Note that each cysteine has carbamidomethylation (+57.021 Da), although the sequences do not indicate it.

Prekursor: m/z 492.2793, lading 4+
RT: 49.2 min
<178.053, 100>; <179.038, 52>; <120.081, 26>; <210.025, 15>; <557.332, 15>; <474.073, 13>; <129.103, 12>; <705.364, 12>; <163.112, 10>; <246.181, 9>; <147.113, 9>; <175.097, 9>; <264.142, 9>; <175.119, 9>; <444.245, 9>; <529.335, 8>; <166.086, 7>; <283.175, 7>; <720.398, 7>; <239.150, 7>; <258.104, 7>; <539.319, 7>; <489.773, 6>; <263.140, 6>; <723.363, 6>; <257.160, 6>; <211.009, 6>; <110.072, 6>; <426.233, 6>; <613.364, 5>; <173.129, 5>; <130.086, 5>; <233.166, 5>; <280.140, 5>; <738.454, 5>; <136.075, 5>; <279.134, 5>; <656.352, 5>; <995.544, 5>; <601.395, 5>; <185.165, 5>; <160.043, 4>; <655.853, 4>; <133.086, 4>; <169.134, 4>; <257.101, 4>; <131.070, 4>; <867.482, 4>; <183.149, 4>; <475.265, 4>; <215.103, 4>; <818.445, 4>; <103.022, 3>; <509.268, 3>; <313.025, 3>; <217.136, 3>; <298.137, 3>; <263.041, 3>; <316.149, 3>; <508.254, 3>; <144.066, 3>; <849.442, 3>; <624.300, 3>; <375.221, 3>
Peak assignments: 147.113 = y1+ +K | 246.181 = y2+ +V | 375.221 = y3+ +E | 601.395 = y5+ +LI | 738.454 = y6+ +H | 867.482 = y7+ +E | 995.544 = y8+ +Q | 655.853 = y11++ +DTV | 444.245 = b4+ | 557.332 = b5+ +I | 129.103 = y1-H2O+ | 130.086 = y1-NH3+ | 489.773 = y8-NH3++ | 426.233 = b4-H2O+ | 539.319 = b5-H2O+ | 529.335 = a5+ | 110.072 = Imm-H | 656.352 = y11++ M+1
Candidate sequences:
#1 KVDTIVDTVQEHLIEVK (99%)
Chemical formula: C87H148N22O29; Calculated monoisotopic mass: 1965.0783 Da; Precursor mass error: +5.0 ppm; Bond coverage: 10 of 16; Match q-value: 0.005; Precursor neutral mass: 1965.088 Da

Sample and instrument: Protein cleavage by trypsin. Instrument: Q Exactive; fragmentation: HCD.